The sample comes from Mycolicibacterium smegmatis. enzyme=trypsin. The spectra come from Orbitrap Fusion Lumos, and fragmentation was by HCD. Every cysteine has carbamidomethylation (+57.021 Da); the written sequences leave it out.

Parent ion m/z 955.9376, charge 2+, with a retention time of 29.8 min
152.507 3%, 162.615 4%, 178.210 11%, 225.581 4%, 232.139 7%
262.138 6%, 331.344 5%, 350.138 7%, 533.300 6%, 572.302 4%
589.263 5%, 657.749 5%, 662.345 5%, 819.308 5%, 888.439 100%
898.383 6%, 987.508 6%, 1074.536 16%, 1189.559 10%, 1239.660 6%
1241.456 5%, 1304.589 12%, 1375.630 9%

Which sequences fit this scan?
SVTM[+15.9949]TADDSVPEETSIGR
ID confidence: 0.99
Could also be: -

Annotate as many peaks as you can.
* 232.14 = y2
* 350.14 = internal-TM[+15.9949]T
* 533.30 = y5
* 589.26 = b6-H2O
* 662.35 = y6
* 819.31 = b8-H2O
* 888.44 = y8
* 987.51 = y9
* 1074.54 = y10
* 1189.56 = y11
* 1304.59 = y12
* 1375.63 = y13

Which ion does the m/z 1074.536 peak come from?
At m/z 1074.536: y10, corresponding to the last 10 residues (SVPEETSIGR), charge 1+.

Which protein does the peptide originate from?
Rmt2 (rmt2, Q2YHI2), residues 70 to 87; the same sequence is also encoded elsewhere (other genes: 1).

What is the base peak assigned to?
The ion at m/z 888.439 is y8, corresponding to the last 8 residues (PEETSIGR), charge 1+.